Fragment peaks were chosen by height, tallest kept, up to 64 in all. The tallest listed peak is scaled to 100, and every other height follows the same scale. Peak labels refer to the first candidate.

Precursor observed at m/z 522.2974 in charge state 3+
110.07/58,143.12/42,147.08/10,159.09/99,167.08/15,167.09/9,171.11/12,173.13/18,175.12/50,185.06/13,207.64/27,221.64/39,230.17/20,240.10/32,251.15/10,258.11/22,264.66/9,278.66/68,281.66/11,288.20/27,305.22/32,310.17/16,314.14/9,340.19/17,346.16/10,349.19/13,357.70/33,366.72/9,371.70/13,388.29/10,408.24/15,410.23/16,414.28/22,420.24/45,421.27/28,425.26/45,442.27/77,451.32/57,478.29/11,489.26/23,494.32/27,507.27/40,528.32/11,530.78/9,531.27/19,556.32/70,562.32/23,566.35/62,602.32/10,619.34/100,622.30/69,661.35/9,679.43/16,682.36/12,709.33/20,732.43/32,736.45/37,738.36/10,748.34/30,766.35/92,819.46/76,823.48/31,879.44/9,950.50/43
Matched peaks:
m/z 451.32: y1
m/z 566.35: y2
m/z 679.43: y3
m/z 736.45: y4
m/z 823.48: y5
m/z 442.27: b1
m/z 221.64: b1²⁺
m/z 556.32: b2
m/z 278.66: b2²⁺
m/z 371.70: b3²⁺
m/z 414.28: a1
m/z 528.32: a2
m/z 110.07: imm. H
m/z 159.09: imm. W
m/z 305.22: intact tag
Candidate: (+304.21)-HNWSGLDK(+304.21)
Chance of being right: 99%
Calculated monoisotopic mass: 1563.8655 Da
Precursor error: +3.1 ppm
Share of listed intensity explained: 35%
Bond coverage: 7 of 7
Protein: GATOR2 complex protein MIOS (MIOS, Q9NXC5)
Position in protein: 472-479
Species: Homo sapiens
Neutral mass: 1563.870 Da
Residues the ladder does not order: none

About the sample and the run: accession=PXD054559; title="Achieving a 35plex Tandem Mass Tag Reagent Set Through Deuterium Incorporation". Organism(s): Homo sapiens. Sample details: material: cells. Proteolytic enzyme: trypsin. Fragmentation was done with HCD.